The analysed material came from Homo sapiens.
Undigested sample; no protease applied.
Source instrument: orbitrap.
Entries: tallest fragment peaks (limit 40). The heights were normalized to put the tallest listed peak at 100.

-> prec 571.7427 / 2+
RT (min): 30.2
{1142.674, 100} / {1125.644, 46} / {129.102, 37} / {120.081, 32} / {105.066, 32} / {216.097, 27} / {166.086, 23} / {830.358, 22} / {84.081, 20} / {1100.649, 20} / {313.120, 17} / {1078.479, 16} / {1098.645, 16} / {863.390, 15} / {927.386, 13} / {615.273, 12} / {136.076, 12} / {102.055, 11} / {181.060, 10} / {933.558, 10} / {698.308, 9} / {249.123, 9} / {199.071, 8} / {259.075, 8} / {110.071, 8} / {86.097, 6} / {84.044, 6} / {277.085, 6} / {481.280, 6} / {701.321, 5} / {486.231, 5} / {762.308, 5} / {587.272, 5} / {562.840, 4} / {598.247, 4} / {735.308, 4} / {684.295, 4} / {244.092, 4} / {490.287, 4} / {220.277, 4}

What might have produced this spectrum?
SQKNENEM[Oxidation]F
Probability correct: 0.99

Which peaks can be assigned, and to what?
120.081: imm(F) | 216.097: b2 | 166.086: y1 | 830.358: b7 | 84.081: imm(K-NH3) | 313.120: y2 | 863.390: y7-CH4SO | 927.386: y7 | 102.055: imm(E) | 249.123: y2-CH4SO | 199.071: b2-NH3 | 84.044: imm(E-H2O) | 701.321: b6 | 486.231: internal KNEN | 587.272: b5 | 684.295: b6-NH3